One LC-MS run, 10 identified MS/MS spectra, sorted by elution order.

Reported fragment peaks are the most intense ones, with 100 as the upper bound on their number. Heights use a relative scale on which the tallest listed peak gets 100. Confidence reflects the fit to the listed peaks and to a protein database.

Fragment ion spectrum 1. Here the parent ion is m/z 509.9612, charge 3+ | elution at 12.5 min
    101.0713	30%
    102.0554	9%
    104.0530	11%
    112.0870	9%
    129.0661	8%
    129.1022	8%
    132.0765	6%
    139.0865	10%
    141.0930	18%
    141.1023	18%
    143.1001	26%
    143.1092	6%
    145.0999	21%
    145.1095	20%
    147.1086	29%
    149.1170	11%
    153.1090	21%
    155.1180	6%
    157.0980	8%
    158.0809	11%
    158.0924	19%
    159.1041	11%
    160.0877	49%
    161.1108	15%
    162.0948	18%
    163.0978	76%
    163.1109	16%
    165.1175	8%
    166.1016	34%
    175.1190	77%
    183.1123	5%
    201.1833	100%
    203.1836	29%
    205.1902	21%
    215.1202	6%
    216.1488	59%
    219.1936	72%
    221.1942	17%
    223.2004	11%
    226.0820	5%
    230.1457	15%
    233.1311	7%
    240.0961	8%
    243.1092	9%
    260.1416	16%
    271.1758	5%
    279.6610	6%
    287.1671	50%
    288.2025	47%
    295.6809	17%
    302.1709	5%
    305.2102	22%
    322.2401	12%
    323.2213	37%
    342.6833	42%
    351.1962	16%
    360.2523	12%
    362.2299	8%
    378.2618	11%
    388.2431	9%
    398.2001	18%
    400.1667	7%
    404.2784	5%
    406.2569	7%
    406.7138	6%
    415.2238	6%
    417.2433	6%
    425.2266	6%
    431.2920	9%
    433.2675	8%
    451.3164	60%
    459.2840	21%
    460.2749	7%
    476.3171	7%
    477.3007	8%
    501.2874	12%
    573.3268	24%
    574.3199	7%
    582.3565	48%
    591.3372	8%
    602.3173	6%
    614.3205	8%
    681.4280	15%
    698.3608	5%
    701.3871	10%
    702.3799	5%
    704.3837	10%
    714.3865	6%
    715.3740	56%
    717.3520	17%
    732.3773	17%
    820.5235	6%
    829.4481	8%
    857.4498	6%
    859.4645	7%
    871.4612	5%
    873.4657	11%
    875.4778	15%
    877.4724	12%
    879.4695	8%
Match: [iTRAQ8plex]-TANQQVMK[iTRAQ8plex]
P(correct): 90%
Lower-ranked matches: none
Mass error: -5.4 ppm
Matched intensity: 17%
Precursor neutral mass: 1526.862 Da
Marked peaks:
101.0713,Imm-Q
104.0530,Imm-M
305.2102,tag ion
351.1962,y6³⁺
378.2618,a1
406.2569,b1
451.3164,y1
459.2840,b2-H2O
477.3007,b2
573.3268,b3-H2O
574.3199,b3-NH3
582.3565,y2
591.3372,b3
681.4280,y3
701.3871,b4-H2O
702.3799,b4-NH3
829.4481,b5-H2O

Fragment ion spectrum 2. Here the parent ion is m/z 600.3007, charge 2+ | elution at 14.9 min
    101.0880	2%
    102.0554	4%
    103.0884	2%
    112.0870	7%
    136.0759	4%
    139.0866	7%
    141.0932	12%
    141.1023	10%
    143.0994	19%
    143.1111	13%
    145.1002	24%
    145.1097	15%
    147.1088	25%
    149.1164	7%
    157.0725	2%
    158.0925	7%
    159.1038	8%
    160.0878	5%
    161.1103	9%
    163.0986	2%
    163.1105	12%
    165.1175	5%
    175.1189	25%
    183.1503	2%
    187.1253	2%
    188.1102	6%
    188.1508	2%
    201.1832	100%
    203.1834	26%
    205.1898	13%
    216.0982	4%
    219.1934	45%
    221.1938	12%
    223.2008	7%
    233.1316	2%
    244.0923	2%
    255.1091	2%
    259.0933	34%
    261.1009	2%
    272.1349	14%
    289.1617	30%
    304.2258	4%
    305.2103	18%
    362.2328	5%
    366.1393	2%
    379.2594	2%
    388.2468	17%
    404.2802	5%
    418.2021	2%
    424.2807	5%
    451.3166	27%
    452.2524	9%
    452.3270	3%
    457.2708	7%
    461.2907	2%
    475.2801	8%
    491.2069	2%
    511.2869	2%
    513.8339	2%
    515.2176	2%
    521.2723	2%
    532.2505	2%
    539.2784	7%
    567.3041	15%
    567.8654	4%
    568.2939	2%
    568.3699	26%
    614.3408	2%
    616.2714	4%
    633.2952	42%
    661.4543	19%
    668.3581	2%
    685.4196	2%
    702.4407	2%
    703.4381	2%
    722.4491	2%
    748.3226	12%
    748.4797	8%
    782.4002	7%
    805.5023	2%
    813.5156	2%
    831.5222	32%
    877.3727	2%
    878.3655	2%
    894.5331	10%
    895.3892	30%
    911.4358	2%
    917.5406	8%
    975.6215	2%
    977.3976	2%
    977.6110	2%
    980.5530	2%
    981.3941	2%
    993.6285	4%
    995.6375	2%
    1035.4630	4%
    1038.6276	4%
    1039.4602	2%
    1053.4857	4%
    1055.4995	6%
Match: [iTRAQ8plex]-FDTNENR
P(correct): 90%
Lower-ranked matches: none
Mass error: -1.4 ppm
Matched intensity: 21%
Precursor neutral mass: 1198.587 Da
Marked peaks:
102.0554,Imm-E
112.0870,Imm-R-NH3
158.0925,y1-NH3
175.1189,y1
272.1349,y2-NH3
289.1617,y2
305.2103,tag ion
418.2021,y3
424.2807,a1
515.2176,y4-NH3
532.2505,y4
567.3041,b2
616.2714,y5-NH3
633.2952,y5
668.3581,b3
748.3226,y6
782.4002,b4
911.4358,b5

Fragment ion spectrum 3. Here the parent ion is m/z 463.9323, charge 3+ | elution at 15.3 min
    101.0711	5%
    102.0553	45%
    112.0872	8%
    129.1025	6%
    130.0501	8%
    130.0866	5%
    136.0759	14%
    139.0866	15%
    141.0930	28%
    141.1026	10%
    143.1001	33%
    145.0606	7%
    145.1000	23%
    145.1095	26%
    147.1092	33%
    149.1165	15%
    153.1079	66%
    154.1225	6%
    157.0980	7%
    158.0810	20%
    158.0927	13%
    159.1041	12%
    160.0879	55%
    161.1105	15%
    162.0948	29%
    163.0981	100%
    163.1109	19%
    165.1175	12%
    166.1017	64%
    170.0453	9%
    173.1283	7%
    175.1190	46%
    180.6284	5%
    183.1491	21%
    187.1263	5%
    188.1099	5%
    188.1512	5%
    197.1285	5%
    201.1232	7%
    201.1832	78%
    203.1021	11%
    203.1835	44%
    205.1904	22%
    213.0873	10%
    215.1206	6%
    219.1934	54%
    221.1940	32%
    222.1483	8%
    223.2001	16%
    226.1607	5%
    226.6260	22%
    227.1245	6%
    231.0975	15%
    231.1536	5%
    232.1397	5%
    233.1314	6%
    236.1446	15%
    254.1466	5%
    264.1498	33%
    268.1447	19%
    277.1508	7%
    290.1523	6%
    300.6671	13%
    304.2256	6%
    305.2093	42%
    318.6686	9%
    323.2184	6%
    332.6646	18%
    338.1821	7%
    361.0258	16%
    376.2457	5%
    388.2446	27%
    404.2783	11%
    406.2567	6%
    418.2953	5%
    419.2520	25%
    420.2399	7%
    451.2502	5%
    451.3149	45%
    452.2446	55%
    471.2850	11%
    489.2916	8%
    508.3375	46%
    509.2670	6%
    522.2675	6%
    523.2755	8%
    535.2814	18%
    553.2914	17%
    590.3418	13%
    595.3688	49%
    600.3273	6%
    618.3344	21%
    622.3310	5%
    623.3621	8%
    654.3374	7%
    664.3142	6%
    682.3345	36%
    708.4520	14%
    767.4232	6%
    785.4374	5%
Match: [iTRAQ8plex]-M[Oxidation]TELSGK[iTRAQ8plex]
P(correct): 95%
Lower-ranked matches: none
Mass error: -3.2 ppm
Matched intensity: 23%
Precursor neutral mass: 1388.775 Da
Marked peaks:
102.0553,Imm-E
226.1607,y1²⁺
305.2093,tag ion
419.2520,y5²⁺
451.3149,y1
452.2446,b1
489.2916,b2-CH4SO
508.3375,y2
535.2814,b2-H2O
553.2914,b2
595.3688,y3
618.3344,b3-CH4SO
654.3374,a3
682.3345,b3
708.4520,y4

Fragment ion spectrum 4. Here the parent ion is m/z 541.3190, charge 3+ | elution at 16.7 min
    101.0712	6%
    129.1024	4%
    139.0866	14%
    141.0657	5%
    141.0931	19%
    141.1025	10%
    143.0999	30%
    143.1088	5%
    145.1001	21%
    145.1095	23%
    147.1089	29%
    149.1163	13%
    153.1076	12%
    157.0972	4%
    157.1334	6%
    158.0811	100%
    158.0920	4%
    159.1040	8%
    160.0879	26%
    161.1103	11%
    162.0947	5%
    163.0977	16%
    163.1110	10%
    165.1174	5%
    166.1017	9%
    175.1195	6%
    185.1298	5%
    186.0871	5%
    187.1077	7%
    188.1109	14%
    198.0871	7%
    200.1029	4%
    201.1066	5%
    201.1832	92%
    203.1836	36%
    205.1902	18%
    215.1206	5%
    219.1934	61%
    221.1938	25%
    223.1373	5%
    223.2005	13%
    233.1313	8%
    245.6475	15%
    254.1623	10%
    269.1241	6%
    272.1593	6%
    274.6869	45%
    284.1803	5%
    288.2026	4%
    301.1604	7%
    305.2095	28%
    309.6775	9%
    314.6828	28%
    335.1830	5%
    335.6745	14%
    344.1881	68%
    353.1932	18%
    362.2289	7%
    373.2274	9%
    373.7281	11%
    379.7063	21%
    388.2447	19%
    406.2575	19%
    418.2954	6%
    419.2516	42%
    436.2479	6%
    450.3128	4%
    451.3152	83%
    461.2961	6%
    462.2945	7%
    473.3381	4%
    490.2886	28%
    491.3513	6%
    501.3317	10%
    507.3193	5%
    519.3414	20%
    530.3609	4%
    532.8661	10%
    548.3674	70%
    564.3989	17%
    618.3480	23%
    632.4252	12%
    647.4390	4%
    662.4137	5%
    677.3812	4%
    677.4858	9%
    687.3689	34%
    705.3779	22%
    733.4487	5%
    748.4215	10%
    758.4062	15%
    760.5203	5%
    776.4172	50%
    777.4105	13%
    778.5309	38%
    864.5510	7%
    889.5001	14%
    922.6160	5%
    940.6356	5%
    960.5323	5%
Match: [iTRAQ8plex]-NAQSALANPK[iTRAQ8plex]
P(correct): 99%
Lower-ranked matches: none
Mass error: -3.5 ppm
Matched intensity: 30%
Precursor neutral mass: 1620.935 Da
Marked peaks:
101.0712,Imm-Q
272.1593,internal-SAL
274.6869,y2²⁺
305.2095,tag ion
419.2516,b1
451.3152,y1
462.2945,a2
490.2886,b2
530.3609,y2-H2O
548.3674,y2
618.3480,b3
662.4137,y3
677.3812,a4
687.3689,b4-H2O
705.3779,b4
733.4487,y4
748.4215,a5
758.4062,b5-H2O
776.4172,b5
889.5001,b6
960.5323,b7

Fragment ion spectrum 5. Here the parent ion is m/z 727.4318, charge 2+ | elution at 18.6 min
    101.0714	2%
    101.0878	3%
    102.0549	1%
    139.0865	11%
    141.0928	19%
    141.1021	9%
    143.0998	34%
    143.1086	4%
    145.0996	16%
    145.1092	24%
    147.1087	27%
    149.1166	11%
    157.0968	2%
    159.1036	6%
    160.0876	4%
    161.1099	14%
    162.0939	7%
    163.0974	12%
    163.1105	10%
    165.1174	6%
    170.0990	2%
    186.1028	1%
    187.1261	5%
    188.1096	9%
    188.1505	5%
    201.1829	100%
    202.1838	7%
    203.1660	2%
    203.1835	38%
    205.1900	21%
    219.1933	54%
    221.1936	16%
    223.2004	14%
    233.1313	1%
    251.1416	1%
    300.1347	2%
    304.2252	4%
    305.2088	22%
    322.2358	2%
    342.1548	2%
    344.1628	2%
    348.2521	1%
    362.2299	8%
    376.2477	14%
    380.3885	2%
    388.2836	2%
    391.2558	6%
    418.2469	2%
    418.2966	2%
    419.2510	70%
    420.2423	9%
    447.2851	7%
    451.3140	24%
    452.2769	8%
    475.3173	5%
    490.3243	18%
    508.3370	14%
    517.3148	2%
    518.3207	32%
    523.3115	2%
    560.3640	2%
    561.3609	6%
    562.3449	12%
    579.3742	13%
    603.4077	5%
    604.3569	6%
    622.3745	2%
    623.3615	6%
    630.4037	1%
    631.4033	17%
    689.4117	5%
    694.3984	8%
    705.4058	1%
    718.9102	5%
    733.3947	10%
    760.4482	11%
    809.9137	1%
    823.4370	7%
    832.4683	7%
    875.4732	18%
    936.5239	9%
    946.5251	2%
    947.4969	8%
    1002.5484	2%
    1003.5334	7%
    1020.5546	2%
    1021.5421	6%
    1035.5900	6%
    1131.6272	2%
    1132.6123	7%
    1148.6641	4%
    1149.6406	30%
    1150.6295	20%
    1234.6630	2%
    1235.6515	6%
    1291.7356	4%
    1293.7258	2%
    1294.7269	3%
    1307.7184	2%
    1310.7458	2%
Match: [iTRAQ8plex]-NVLEDQK[iTRAQ8plex]
P(correct): 90%
Lower-ranked matches: none
Mass error: +6.4 ppm
Matched intensity: 29%
Precursor neutral mass: 1452.849 Da
Marked peaks:
101.0714,Imm-Q
102.0549,Imm-E
305.2088,tag ion
391.2558,a1
419.2510,b1
451.3140,y1
490.3243,a2
518.3207,b2
561.3609,y2-H2O
562.3449,y2-NH3
579.3742,y2
603.4077,a3
631.4033,b3
694.3984,y3
718.9102,prec-NH3²⁺
760.4482,b4
823.4370,y4
875.4732,b5
936.5239,y5
1003.5334,b6
1035.5900,y6

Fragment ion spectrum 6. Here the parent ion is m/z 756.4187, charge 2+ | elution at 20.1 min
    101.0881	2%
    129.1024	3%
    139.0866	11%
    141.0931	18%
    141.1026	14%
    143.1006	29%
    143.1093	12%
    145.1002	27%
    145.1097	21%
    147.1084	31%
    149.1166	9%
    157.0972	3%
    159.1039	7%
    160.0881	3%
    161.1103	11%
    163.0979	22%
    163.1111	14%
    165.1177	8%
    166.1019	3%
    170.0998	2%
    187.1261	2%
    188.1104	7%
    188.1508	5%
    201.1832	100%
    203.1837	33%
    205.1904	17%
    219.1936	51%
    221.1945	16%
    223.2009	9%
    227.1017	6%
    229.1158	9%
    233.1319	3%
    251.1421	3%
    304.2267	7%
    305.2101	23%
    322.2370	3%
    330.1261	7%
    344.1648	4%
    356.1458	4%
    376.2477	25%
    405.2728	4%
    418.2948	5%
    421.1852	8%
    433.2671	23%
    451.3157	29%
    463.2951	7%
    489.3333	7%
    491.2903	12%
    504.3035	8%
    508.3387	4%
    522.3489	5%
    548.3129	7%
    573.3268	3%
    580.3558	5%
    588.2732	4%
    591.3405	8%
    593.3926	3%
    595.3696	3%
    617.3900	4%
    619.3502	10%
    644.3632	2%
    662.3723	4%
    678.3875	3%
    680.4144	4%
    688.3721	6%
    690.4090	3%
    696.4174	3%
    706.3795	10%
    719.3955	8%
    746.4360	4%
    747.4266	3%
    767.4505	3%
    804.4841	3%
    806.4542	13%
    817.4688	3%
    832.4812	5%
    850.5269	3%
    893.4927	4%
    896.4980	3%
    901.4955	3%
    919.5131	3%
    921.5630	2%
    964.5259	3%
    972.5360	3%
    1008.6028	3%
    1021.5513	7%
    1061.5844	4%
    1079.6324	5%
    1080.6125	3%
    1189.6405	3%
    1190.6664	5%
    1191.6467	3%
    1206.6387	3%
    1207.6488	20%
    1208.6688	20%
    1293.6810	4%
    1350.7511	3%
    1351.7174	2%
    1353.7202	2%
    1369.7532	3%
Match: [iTRAQ8plex]-WGASPEEK[iTRAQ8plex]
P(correct): 85%
Lower-ranked matches: none
Mass error: -0.8 ppm
Matched intensity: 15%
Precursor neutral mass: 1510.823 Da
Marked peaks:
305.2101,tag ion
451.3157,y1
463.2951,a1
491.2903,b1
548.3129,b2
580.3558,y2
619.3502,b3
678.3875,a4
688.3721,b4-H2O
706.3795,b4
806.4542,y4
893.4927,y5
964.5259,y6
1021.5513,y7

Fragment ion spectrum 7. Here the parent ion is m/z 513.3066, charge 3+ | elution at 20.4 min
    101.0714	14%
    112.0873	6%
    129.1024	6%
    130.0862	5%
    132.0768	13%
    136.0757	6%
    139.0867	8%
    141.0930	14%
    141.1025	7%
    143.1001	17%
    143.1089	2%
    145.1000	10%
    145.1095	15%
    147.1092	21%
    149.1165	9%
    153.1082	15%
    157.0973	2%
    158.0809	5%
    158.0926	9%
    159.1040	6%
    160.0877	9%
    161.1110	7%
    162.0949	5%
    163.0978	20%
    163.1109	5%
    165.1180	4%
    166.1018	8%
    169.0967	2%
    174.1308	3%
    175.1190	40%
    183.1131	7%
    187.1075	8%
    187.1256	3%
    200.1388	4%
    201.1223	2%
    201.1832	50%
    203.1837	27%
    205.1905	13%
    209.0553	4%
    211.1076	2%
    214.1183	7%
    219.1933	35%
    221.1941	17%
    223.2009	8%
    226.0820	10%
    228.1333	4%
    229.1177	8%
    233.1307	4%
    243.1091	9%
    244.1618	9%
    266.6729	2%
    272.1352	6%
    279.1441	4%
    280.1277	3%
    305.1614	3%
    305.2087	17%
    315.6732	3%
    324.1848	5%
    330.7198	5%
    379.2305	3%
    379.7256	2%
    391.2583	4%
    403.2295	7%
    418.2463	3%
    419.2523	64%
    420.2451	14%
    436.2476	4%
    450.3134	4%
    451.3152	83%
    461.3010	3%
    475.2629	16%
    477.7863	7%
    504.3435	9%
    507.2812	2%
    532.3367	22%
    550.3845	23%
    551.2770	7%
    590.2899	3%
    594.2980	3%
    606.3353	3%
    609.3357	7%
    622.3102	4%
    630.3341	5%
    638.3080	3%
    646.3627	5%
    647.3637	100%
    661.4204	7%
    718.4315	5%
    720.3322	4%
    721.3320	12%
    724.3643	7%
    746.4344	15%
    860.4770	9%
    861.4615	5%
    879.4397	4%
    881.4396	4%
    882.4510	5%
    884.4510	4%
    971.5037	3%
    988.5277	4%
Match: [iTRAQ8plex]-NLDVNQVK[iTRAQ8plex]
P(correct): 98%
Lower-ranked matches: none
Mass error: -6.8 ppm
Matched intensity: 36%
Precursor neutral mass: 1536.898 Da
Marked peaks:
101.0714,Imm-Q
305.2087,tag ion
391.2583,a1
419.2523,b1
451.3152,y1
504.3435,a2
532.3367,b2
550.3845,y2
630.3341,b3-NH3
647.3637,b3
661.4204,y3-NH3
718.4315,a4
746.4344,b4
860.4770,b5
971.5037,b6-NH3
988.5277,b6

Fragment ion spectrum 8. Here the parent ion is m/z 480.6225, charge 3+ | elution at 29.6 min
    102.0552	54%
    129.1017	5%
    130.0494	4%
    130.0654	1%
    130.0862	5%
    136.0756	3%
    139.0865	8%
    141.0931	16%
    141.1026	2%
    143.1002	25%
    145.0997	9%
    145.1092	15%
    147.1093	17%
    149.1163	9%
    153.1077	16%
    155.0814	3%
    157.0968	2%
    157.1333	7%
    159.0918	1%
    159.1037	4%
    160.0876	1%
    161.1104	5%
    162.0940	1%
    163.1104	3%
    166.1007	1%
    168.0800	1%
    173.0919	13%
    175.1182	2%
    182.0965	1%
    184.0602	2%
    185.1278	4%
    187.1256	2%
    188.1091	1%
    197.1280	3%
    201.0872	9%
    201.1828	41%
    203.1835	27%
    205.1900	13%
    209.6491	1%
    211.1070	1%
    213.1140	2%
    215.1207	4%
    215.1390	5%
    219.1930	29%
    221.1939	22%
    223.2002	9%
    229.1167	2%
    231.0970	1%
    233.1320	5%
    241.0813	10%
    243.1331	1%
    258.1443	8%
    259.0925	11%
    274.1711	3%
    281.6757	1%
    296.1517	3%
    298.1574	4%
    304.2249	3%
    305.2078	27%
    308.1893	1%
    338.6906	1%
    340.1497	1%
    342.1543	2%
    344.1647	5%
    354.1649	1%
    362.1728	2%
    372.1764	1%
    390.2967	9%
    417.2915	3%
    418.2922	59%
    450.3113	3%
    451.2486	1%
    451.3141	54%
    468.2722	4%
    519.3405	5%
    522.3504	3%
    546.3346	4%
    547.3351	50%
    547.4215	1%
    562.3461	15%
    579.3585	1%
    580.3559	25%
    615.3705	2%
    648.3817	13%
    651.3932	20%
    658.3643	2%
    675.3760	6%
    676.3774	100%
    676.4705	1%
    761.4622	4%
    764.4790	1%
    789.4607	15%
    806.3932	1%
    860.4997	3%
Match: [iTRAQ8plex]-IEELAEK[iTRAQ8plex]
P(correct): 95%
Lower-ranked matches: none
Mass error: -2.5 ppm
Matched intensity: 57%
Precursor neutral mass: 1438.846 Da
Marked peaks:
102.0552,Imm-E
157.1333,internal-LA-CO
173.0919,internal-AE-CO
185.1278,internal-LA
201.0872,internal-AE
215.1390,internal-EL-CO
231.0970,internal-EE-CO
241.0813,internal-EE-H2O
243.1331,internal-EL
259.0925,internal-EE
281.6757,y2-H2O²⁺
305.2078,tag ion
354.1649,internal-EEL-H2O
372.1764,internal-EEL
390.2967,a1
418.2922,b1
451.3141,y1
519.3405,a2
547.3351,b2
562.3461,y2-H2O
580.3559,y2
648.3817,a3
651.3932,y3
658.3643,b3-H2O
676.3774,b3
761.4622,a4
764.4790,y4
789.4607,b4
860.4997,b5

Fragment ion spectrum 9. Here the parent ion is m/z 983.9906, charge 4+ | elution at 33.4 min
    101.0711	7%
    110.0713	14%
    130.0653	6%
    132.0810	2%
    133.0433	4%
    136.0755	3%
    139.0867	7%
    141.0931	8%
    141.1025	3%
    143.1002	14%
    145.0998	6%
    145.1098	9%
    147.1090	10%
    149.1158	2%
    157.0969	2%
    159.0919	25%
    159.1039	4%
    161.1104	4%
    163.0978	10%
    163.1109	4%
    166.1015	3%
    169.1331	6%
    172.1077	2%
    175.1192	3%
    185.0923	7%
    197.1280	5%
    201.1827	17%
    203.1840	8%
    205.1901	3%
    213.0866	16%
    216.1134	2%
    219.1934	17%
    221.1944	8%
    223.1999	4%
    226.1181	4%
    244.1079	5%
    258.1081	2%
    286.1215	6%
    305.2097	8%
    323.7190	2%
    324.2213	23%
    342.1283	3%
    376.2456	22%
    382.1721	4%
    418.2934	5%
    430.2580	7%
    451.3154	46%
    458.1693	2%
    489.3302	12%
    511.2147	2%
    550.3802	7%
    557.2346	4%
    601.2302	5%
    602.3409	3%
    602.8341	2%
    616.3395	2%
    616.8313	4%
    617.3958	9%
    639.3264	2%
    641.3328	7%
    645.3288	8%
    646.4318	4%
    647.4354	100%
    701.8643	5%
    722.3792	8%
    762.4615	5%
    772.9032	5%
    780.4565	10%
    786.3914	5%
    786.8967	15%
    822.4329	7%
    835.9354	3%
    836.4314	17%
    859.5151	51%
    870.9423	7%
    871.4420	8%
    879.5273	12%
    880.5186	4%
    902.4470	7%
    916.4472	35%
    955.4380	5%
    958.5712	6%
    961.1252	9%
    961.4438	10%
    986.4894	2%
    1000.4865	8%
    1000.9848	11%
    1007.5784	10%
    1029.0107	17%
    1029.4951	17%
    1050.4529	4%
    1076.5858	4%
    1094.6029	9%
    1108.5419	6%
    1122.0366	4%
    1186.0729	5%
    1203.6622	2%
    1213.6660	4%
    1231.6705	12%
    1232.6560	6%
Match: [iTRAQ8plex]-AIQYVQSHPDEVC[Carbamidomethyl]PAGWQEGDATMVPDPVK[iTRAQ8plex]
P(correct): 99%
Lower-ranked matches: none
Mass error: -0.0 ppm
Matched intensity: 65%
Precursor neutral mass: 3931.933 Da
Marked peaks:
101.0711,Imm-Q
110.0713,Imm-H
133.0433,Imm-C(cam)
136.0755,Imm-Y
159.0919,Imm-W
169.1331,internal-VP-CO
185.0923,internal-PD-CO
197.1280,internal-VP
213.0866,internal-PD
216.1134,internal-GW-CO
226.1181,internal-PAG
244.1079,internal-GW
258.1081,internal-QE
305.2097,tag ion
324.2213,y3²⁺
342.1283,internal-PDE
376.2456,b1
430.2580,y5²⁺
451.3154,y1
489.3302,b2
550.3802,y2
616.3395,b8²⁺
617.3958,b3
647.4354,y3
722.3792,b10²⁺
762.4615,y4
772.9032,y12-H2O²⁺
780.4565,b4
786.8967,b11²⁺
836.4314,b12²⁺
859.5151,y5
879.5273,b5
916.4472,b13²⁺
958.5712,y6
1000.4865,b15²⁺
1000.9848,b15²⁺ isotope
1007.5784,b6
1029.0107,b16²⁺
1076.5858,b7-H2O
1094.6029,b7
1122.0366,b17²⁺
1186.0729,b18²⁺
1213.6660,b8-H2O
1231.6705,b8

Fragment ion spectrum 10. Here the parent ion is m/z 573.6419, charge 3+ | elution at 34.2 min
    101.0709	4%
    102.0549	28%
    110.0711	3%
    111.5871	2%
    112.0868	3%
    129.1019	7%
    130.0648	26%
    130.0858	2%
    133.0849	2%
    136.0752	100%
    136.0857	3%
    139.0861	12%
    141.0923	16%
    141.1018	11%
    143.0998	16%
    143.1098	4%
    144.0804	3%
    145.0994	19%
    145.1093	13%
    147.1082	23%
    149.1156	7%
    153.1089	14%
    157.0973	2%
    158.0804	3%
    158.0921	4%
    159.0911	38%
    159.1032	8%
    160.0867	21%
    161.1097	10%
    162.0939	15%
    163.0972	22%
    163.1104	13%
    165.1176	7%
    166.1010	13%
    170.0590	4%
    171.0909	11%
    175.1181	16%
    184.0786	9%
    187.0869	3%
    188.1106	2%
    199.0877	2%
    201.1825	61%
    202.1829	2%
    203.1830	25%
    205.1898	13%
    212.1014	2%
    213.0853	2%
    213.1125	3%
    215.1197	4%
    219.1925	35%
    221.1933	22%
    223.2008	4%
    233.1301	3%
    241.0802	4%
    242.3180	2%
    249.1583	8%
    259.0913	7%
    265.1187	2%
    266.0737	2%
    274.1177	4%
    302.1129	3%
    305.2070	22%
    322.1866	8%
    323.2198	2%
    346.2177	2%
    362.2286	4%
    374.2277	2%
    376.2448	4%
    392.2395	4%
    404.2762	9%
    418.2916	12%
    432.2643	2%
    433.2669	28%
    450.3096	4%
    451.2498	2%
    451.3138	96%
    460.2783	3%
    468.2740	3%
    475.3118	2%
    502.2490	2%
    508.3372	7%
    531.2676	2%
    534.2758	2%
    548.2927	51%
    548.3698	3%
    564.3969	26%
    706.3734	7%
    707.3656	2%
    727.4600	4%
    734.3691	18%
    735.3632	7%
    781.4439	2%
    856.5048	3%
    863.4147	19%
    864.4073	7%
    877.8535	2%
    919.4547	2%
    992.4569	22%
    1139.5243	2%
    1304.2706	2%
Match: [iTRAQ8plex]-QDWEEYLK[iTRAQ8plex]
P(correct): 95%
Lower-ranked matches: none
Mass error: -5.7 ppm
Matched intensity: 41%
Precursor neutral mass: 1717.904 Da
Marked peaks:
101.0709,Imm-Q
102.0549,Imm-E
136.0752,Imm-Y
159.0911,Imm-W
305.2070,tag ion
433.2669,b1
451.3138,y1
531.2676,b2-NH3
548.2927,b2
564.3969,y2
706.3734,a3
727.4600,y3
734.3691,b3
856.5048,y4
863.4147,b4
992.4569,b5

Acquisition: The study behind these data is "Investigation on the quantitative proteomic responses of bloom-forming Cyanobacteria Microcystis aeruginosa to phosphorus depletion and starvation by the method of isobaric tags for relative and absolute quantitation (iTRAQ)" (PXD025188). In terms of species, the sample is from Microcystis aeruginosa. Recorded for this sample: strain: FACHB-905; material: cells; medium: BG-11 with varied phosphorus; time: 7 days; mixed conditions: phosphorus 5.4 mg/L (2 replicates), 0.054 mg/L (3 replicates), 0 mg/L (3 replicates); fraction: SCX fraction 8. Proteins were proteolysed with trypsin. Fragmentation was carried out by HCD, with Q Exactive HF as the instrument.